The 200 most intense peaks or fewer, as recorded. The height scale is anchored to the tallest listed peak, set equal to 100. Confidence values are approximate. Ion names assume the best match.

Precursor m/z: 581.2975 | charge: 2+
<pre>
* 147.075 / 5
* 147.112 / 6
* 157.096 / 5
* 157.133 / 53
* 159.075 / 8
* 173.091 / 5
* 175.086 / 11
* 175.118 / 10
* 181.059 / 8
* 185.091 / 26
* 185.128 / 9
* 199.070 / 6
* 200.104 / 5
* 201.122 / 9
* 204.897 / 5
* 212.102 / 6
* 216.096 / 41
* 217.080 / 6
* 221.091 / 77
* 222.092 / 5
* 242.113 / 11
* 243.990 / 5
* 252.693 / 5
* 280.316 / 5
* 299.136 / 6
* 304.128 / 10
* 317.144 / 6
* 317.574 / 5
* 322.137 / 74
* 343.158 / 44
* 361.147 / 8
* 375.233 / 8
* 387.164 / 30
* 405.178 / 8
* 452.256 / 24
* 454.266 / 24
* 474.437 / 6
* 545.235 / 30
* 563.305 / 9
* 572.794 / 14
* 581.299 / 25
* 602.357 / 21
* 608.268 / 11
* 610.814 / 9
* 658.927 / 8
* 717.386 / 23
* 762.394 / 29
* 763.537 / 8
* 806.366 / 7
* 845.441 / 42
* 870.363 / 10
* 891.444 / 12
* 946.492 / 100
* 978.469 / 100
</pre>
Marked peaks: 175.118: y(1)+ +R | 375.233: y(3)+ +TV | 602.357: y(5)+ +NI | 717.386: y(6)+ +D | 845.441: y(7)+ +Q | 946.492: y(8)+ +T | 216.096: b(2)+ +SQ | 317.144: b(3)+ +T | 199.070: b(2)-NH3+ | 299.136: b(3)-H2O+ | 343.158: internal DNI
Top hit: SQTQDNITVR [secure]
PTMs: none
Mass error: +1.6 ppm
Cleavage: one end was not made by the enzyme

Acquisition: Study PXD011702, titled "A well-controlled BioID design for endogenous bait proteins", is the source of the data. Organism of origin: Homo sapiens. Sample details: strain: HCT116; material: cells; treatment: doxorubicin and biotin; dose: doxorubicin 1 µM; biotin 50 µM; time: 24 h; medium: McCoy's 5A with dialyzed FBS; extract: streptavidin enrichment of biotinylated proteins. The protease here was trypsin. The measurements were made on Q Exactive. Fragment m/z values are singly charged equivalents where a charge could be assigned, and as recorded otherwise.